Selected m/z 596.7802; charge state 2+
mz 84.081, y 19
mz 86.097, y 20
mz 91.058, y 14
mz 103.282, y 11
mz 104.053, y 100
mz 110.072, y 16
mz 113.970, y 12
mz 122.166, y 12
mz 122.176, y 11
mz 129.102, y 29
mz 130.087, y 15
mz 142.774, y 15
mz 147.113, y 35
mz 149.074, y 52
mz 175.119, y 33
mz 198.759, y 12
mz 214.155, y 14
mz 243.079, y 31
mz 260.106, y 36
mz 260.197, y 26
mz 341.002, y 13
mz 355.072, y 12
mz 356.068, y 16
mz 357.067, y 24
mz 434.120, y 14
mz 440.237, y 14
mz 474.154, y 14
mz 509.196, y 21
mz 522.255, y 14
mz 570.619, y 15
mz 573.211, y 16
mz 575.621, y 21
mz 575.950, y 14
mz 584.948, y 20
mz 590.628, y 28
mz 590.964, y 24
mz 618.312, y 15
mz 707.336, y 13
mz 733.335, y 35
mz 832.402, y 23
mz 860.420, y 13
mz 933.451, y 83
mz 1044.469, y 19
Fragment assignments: 147.113 y1+ | 260.197 y2+ | 618.312 y5+ | 733.335 y6+ | 832.402 y7+ | 933.451 y8+ | 260.106 b2+ | 129.102 y1-H2O+ | 130.087 y1-NH3+ | 522.255 y9-H2O++ | 243.079 b2-NH3+ | 84.081 K-NH3 immonium | 86.097 L/I immonium | 104.053 M immonium
Top candidate: MQTVDNEDIK [0.99]
Modifications: none; Chemical formula: C48H81N13O20S; Mass error: +1.4 ppm; Explained intensity: 48%; Bond coverage: 6 of 9; Protein: Band 7 domain-containing protein (BATR1942_06930, A0ABM5LX77); Protein's organism: Bacillus atrophaeus; Measured neutral mass: 1191.546 Da

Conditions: Species sampled: Bacillus atrophaeus ATCC 9372. Spore proteins briefly migrated on SDS-PAGE, excised as a single band, trypsin digested, and analysed by LC-MS/MS on a Q Exactive HF. Sample conditions: strain: ATCC 9372; material: spores; extract: SDS-PAGE single band, trypsin digest. The enzyme used for digestion was trypsin. Mass spectrometer: Q Exactive HF.